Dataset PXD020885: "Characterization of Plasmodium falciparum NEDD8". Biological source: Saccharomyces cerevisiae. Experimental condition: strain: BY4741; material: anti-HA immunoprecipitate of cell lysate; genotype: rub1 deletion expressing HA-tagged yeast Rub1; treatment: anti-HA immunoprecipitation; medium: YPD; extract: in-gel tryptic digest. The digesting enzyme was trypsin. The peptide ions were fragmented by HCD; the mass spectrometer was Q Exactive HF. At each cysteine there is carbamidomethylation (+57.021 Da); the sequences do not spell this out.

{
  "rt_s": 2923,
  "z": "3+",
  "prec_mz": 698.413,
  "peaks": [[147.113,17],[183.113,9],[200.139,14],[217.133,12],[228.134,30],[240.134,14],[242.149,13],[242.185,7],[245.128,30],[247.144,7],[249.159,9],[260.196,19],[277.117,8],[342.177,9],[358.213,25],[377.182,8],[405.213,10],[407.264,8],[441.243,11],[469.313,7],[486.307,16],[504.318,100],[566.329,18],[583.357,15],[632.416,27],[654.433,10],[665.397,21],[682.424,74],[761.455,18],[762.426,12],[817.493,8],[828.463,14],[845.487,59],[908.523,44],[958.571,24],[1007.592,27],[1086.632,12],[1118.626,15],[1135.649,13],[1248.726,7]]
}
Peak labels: y1 = 147.113, y2 = 260.196, y3 = 407.264, y4 = 504.318, y5 = 632.416, y6 = 761.455, y7 = 908.523, y8 = 1007.592, y9 = 1135.649, y10 = 1248.726, b2 = 242.185, b4 = 469.313, b5 = 583.357, b6 = 682.424, b7 = 845.487, b8 = 958.571, b9 = 1086.632, y4-H2O = 486.307, y9-NH3 = 1118.626, b5-NH3 = 566.329, b6-NH3 = 665.397, b7-NH3 = 828.463, a6 = 654.433, a7 = 817.493, int. LN-CO = 200.139, int. PF-CO = 217.133, int. LN = 228.134, int. IQ = 242.149, int. PF = 245.128, int. VF = 247.144, int. FE = 277.117, int. NLN = 342.177, int. PFL = 358.213, int. NVY = 377.182, int. YIQ = 405.213, int. NLNV = 441.243
Suggested sequence: KLNLNVYIQVFEKPFLK - near certain, 99%
Modifications: none; Molecular formula: C102H161N23O24; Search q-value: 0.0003; Observed mass: 2092.217 Da